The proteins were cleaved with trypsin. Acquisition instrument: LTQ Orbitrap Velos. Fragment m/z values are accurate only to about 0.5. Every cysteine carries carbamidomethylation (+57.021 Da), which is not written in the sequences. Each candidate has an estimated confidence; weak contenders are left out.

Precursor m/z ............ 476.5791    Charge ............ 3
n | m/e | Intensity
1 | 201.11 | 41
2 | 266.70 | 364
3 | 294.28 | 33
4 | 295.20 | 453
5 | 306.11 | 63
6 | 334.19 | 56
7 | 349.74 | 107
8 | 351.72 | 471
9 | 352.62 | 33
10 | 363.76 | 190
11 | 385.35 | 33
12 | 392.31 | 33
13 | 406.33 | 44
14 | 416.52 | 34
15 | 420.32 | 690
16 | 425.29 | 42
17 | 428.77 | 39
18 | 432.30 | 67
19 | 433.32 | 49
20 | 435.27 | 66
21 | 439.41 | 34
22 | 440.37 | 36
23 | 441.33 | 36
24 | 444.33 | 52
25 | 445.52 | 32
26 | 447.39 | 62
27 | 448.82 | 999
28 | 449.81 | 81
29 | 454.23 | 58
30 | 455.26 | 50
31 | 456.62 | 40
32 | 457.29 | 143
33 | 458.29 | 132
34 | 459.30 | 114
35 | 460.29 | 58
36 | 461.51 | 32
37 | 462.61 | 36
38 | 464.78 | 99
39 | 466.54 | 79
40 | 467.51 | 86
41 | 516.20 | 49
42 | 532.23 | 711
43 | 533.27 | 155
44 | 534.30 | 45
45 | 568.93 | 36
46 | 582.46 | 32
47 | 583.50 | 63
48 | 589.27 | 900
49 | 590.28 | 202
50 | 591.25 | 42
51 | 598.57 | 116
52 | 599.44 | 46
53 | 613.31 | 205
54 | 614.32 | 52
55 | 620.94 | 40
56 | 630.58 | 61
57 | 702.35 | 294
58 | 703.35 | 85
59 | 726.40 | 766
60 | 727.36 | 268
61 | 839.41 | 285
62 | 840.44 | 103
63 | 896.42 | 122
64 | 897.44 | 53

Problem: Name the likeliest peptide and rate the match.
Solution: FPGVDPLLGPEMR - confident, 99%

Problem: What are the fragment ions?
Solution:
ion	m/z
y4++	266.70
y5++	295.20
y2	306.11
y6++	351.72
b7++	363.76
b8++	420.32
y3	435.27
b9++	448.82
b5	516.20
y4	532.23
y4 isotope	533.27
y5	589.27
y5 isotope	590.28
b6	613.31
b6 isotope	614.32
y6	702.35
y6 isotope	703.35
b7	726.40
b7 isotope	727.36
b8	839.41
b8 isotope	840.44
b9	896.42
b9 isotope	897.44

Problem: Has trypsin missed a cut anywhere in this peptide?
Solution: None were missed.

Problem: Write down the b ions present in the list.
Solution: b5, b6, b7, b8 and b9.